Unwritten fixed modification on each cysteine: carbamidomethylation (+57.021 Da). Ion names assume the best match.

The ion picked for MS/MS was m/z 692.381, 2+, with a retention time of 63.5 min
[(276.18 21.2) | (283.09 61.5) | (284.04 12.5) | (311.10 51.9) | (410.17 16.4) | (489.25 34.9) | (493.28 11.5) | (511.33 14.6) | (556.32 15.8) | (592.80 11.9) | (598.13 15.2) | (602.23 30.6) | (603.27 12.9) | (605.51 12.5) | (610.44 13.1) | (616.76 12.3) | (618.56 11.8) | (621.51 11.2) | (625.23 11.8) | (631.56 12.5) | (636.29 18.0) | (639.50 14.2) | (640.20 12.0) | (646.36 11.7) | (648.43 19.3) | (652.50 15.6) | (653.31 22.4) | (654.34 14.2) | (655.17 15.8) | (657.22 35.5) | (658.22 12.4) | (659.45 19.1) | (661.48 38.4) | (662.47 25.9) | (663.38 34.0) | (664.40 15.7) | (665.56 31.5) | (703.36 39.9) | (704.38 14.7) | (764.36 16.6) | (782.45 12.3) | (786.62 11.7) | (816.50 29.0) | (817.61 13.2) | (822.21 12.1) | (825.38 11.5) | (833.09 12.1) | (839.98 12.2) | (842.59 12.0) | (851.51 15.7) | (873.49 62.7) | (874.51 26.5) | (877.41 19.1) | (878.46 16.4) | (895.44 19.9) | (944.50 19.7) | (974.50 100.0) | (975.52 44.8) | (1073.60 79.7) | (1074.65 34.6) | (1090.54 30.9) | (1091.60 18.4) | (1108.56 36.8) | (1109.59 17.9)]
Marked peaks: 276.18 (y2 +KE); 489.25 (y5 +GGV); 602.23 (y6 +I); 703.36 (y7 +T); 816.50 (y8 +L); 873.49 (y9 +G); 974.50 (y10 +T); 1073.60 (y11 +V); 311.10 (b2 +YF); 410.17 (b3 +V); 511.33 (b4 +T); 782.45 (b7 +GLT); 895.44 (b8 +I); 1108.56 (b11 +GGV); 493.28 (b4-H2O); 764.36 (b7-H2O); 877.41 (b8-H2O); 1090.54 (b11-H2O); 283.09 (a2); 653.31 (a6); 603.27 (y6 isotope); 704.38 (y7 isotope); 817.61 (y8 isotope); 874.51 (y9 isotope); 975.52 (y10 isotope); 1074.65 (y11 isotope); 1091.60 (b11-H2O isotope); 1109.59 (b11 isotope)
Candidate: YFVTGLTIGGVKE
Conf.: secure
PTMs: none
Share of listed intensity explained: 60%
Stretches of unproven order: Y1-F2, G9-V11, K12-E13

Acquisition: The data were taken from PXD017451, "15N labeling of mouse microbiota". Sample conditions: organism: Mus musculus gut microbiota; material: stool; treatment: 15N-labelled diet; mixture: labelled sample plus unlabelled day 0 reference. The protein sample was treated with trypsin for digestion. Mass spectrometer: LTQ Orbitrap Elite. Fragmentation method: CID. MS2 resolution: low (0.5 m/z tolerance).